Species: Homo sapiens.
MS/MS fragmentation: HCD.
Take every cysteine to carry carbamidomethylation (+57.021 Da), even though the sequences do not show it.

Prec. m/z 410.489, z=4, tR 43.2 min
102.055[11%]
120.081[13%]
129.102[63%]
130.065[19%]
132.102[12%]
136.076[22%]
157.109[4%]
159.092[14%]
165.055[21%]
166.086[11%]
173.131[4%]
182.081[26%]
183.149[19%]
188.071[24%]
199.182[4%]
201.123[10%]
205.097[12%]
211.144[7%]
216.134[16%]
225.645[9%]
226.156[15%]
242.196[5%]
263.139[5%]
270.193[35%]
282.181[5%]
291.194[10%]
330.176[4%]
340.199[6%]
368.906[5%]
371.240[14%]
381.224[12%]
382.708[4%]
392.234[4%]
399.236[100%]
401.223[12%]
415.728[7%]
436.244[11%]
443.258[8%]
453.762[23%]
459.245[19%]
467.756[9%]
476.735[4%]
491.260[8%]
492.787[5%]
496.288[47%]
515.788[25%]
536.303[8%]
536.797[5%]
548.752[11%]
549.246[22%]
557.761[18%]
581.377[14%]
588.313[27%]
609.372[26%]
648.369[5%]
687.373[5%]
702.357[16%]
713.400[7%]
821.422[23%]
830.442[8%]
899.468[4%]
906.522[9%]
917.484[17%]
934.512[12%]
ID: RLEPIISKNPKGTW 99%
Modifications: none
Calculated monoisotopic mass: 1637.9253 Da
Intensity explained: 52%
Protein: Aldehyde oxidase (AOX1, Q06278)
Neutral mass: 1637.927 Da
Stretches of unproven order: R1-L2, K11-T13
Peak annotations: 205.097 y1; 491.260 y4; 588.313 y5; 702.357 y6; 415.728 y7 2+; 917.484 y8; 459.245 y8 2+; 515.788 y9 2+; 270.193 b2; 399.236 b3; 496.288 b4; 609.372 b5; 899.468 y8-H2O; 381.224 b3-H2O; 242.196 a2; 371.240 a3; 581.377 a5; 183.149 internal PI-CO; 201.123 internal IS; 211.144 internal PI; 216.134 internal SK; 226.156 internal PK; 330.176 internal SKN; 340.199 internal KNP; 443.258 internal ISKN; 102.055 imm. E; 159.092 imm. W